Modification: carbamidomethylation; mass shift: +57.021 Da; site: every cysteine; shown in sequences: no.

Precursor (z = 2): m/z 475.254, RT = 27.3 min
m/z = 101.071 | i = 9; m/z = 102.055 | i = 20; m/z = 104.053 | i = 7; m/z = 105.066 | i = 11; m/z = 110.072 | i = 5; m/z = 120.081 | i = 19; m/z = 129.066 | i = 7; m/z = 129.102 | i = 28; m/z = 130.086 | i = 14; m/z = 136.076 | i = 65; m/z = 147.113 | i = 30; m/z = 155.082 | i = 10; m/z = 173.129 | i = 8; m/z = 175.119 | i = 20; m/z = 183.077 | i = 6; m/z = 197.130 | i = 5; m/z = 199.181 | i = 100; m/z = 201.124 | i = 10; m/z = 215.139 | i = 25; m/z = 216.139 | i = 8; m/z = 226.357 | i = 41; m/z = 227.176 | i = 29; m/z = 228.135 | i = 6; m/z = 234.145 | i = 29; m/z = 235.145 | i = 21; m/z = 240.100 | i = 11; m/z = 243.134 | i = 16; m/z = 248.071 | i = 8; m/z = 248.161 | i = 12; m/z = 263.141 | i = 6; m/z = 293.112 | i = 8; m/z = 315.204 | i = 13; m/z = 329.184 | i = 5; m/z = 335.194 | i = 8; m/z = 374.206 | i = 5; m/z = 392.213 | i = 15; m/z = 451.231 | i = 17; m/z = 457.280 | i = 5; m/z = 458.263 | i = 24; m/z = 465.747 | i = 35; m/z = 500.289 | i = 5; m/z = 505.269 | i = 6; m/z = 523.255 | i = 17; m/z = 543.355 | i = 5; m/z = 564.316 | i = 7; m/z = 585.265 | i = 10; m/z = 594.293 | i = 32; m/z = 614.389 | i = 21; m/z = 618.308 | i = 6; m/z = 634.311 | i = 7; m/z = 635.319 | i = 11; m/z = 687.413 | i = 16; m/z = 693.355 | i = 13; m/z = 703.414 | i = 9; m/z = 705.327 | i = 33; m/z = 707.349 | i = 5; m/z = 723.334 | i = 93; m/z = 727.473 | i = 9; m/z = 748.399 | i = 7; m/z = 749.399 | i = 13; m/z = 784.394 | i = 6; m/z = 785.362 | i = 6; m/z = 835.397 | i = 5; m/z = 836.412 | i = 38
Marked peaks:
m/z 147.113: y1
m/z 234.145: y2
m/z 335.194: y3
m/z 392.213: y4
m/z 523.255: y5
m/z 594.293: y6
m/z 723.334: y7
m/z 836.412: y8
m/z 227.176: b2
m/z 129.102: y1-H2O
m/z 130.086: y1-NH3
m/z 374.206: y4-H2O
m/z 705.327: y7-H2O
m/z 199.181: a2
m/z 215.139: LE-CO internal
m/z 243.134: LE internal
m/z 102.055: immonium E
m/z 104.053: immonium M
Candidates:
#1 LLEAMGTSK 0.99
Modified residues: none
Calculated mass: 948.4950 Da
Intensity explained: 49%
Bond coverage: 8 of 8
Source protein: Protein FAM32A (FAM32A, Q9Y421)
Organism: Homo sapiens

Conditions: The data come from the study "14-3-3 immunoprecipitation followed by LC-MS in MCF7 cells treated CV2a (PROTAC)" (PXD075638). Source organism: Homo sapiens. Enzyme used for proteolysis: trypsin. Acquisition: HCD on Orbitrap Exploris 480.